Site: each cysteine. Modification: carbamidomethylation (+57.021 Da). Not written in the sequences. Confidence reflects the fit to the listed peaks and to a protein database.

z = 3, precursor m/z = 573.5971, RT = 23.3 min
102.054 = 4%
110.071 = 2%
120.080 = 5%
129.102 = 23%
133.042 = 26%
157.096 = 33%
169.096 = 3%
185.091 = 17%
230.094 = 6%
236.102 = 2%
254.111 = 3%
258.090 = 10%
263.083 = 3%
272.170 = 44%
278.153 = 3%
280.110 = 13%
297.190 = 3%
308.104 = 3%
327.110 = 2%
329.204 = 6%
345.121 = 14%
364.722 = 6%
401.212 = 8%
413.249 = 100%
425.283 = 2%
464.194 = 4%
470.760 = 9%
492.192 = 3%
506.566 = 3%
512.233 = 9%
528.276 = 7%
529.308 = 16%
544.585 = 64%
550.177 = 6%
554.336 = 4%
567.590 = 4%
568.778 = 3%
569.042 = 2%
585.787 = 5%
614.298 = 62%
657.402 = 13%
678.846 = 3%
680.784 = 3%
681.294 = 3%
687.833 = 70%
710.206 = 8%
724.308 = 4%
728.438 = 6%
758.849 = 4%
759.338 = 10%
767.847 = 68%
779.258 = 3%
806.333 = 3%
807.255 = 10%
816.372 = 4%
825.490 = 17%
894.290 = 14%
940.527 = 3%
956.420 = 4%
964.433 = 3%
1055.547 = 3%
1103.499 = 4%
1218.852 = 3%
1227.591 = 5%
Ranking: {"SPCFGDDDPAKKEPR": "firm, 99%"}
Formula: C72H111N21O26S | Intensity explained: 88% | Bond coverage: 13 of 14 | Protein match: Secernin-1 (SCRN1, Q12765) | Protein's organism: Homo sapiens | Observed mass: 1717.769 Da
Fragment matches: 102.054 immonium E, 120.080 immonium F, 133.042 immonium C(cam), 157.096 a2, 169.096 int(PA), 185.091 b2, 230.094 int(PC-CO), 258.090 int(PC), 272.170 y2, 280.110 int(CF-CO), 297.190 int(PAK), 308.104 int(CF), 327.110 b3-H2O, 329.204 y5++, 345.121 b3, 364.722 y6++, 401.212 y3, 413.249 y7++, 425.283 int(PAKK), 464.194 a4, 470.760 y8++, 492.192 b4, 512.233 y13+++, 528.276 y9++, 529.308 y4, 544.585 y14+++, 567.590 parent-H2O+++, 585.787 y10++, 614.298 y11++, 657.402 y5, 687.833 y12++, 724.308 b13++, 728.438 y6, 758.849 y13-H2O++, 759.338 y13-NH3++, 767.847 y13++, 779.258 b7, 816.372 y14++, 825.490 y7, 894.290 b8, 1055.547 y9, 1227.591 y11

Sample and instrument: In terms of species, the sample is from Homo sapiens. Precursor fragmentation: HCD.